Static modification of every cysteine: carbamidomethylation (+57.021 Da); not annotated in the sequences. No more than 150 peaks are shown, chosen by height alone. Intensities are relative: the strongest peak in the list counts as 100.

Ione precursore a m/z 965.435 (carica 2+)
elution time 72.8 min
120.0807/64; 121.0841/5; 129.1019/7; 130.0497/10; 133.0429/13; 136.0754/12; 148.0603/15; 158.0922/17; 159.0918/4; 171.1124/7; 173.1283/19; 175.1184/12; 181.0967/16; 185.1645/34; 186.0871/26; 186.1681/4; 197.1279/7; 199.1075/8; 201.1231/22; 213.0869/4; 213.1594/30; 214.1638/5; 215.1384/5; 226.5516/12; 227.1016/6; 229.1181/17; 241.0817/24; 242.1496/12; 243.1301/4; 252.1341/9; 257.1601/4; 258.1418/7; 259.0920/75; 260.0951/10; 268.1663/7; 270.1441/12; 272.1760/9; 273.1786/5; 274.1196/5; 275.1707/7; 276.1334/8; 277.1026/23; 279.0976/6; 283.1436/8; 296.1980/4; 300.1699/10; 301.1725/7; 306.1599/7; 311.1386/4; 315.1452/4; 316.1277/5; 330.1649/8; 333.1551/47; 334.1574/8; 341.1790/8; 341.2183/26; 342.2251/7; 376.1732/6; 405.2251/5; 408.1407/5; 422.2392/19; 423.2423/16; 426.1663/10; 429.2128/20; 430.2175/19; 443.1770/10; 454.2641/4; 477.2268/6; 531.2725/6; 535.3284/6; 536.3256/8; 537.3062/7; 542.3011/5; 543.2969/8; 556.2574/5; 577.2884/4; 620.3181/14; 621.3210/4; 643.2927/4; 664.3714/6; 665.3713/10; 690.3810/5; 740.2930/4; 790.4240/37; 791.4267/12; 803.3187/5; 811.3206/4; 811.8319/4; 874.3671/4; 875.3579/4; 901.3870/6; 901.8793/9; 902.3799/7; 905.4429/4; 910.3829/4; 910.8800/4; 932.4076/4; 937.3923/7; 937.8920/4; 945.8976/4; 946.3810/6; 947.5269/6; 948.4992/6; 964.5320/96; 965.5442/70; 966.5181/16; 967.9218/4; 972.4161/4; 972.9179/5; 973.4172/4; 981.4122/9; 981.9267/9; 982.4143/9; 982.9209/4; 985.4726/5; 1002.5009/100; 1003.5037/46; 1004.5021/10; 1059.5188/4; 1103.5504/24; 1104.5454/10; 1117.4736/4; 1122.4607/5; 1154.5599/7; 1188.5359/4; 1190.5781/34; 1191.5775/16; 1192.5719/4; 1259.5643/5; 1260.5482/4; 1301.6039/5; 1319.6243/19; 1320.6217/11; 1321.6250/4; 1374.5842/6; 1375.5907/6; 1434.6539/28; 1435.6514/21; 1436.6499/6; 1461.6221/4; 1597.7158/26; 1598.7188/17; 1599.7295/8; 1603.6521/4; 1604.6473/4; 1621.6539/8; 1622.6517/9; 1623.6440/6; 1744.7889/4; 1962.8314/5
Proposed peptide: NAFYDESTPDGISQVMR
How sure: confident
PTMs: none; Monoisotopic mass: 1928.8574 Da; Backbone bonds with an ion: 13 of 16; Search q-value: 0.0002; Measured neutral mass: 1928.855 Da
Peak labels:
m/z 175.1184: y1
m/z 306.1599: y2
m/z 405.2251: y3
m/z 620.3181: y5
m/z 790.4240: y7
m/z 905.4429: y8
m/z 1002.5009: y9
m/z 1103.5504: y10
m/z 1190.5781: y11
m/z 1319.6243: y12
m/z 1434.6539: y13
m/z 1597.7158: y14
m/z 1744.7889: y15
m/z 186.0871: b2
m/z 333.1551: b3
m/z 740.2930: b6
m/z 985.4726: y9-17
m/z 1301.6039: y12-18
m/z 315.1452: b3-18
m/z 316.1277: b3-17
m/z 158.0922: a2
m/z 408.1407: internal YDE
m/z 426.1663: internal FYD
m/z 120.0807: immonium F
m/z 136.0754: immonium Y
m/z 121.0841: immonium F isotope
m/z 334.1574: b3 isotope
m/z 621.3210: y5 isotope
m/z 791.4267: y7 isotope
m/z 1003.5037: y9 isotope
m/z 1004.5021: y9 2nd isotope
m/z 1104.5454: y10 isotope
m/z 1191.5775: y11 isotope
m/z 1192.5719: y11 2nd isotope
m/z 1320.6217: y12 isotope
m/z 1321.6250: y12 2nd isotope
m/z 1435.6514: y13 isotope
m/z 1436.6499: y13 2nd isotope
m/z 1598.7188: y14 isotope
m/z 1599.7295: y14 2nd isotope

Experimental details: Sample species: Fervidobacterium pennivorans DSM 9078. Proteins were extracted by bead-beating, briefly run into SDS-PAGE as a single band, alkylated and digested with trypsin. Peptides were analysed on an Orbitrap Exploris 480 in data-dependent mode and quantified by spectral counting. Proteins were cut into peptides with trypsin. MS instrument: Orbitrap Exploris 480.